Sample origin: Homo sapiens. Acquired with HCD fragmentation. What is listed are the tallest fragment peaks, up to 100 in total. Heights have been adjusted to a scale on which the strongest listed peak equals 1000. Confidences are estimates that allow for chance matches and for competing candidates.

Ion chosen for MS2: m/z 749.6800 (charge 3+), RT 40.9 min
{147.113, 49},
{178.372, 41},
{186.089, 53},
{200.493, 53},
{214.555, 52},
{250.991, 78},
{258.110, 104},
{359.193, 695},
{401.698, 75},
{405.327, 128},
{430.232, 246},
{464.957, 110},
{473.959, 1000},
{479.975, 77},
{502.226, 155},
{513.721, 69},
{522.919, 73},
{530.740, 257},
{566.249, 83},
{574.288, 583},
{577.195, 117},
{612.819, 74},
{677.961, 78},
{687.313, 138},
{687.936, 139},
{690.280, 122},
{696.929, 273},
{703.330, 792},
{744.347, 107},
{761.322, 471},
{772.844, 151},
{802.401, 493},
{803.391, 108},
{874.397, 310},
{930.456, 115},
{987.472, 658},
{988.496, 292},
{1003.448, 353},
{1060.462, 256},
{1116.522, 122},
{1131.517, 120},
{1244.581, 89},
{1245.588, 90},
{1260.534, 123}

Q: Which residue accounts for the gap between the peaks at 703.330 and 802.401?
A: Gap 99.071: valine (V), residue mass 99.068.

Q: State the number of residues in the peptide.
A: Its length is 23 residues.

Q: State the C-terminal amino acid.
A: Residue: lysine (K).

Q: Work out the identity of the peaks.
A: y1 +K at 147.113 | y3 +PD at 359.193 | y4 +A at 430.232 | y6 +GS at 574.288 | y7 +E at 703.330 | y8 +V at 802.401 | y8(2+) at 401.698 | y9 +Q at 930.456 | y10 +G at 987.472 | y11 +E at 1116.522 | y13 +GA at 1244.581 | y14(2+) +E at 687.313 | b6 at 577.195 | b7 +L at 690.280 | b8 +A at 761.322 | b9 +L at 874.397 | b10 +E at 1003.448 | b11 +G at 1060.462 | b12 +A at 1131.517 | b13 +E at 1260.534 | internal GQ at 186.089 | internal EGA at 258.110 | y13 isotope at 1245.588

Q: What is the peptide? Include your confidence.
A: AGDM(ox)GELALEGAEGQVEGSAPDK
Certainty: 90%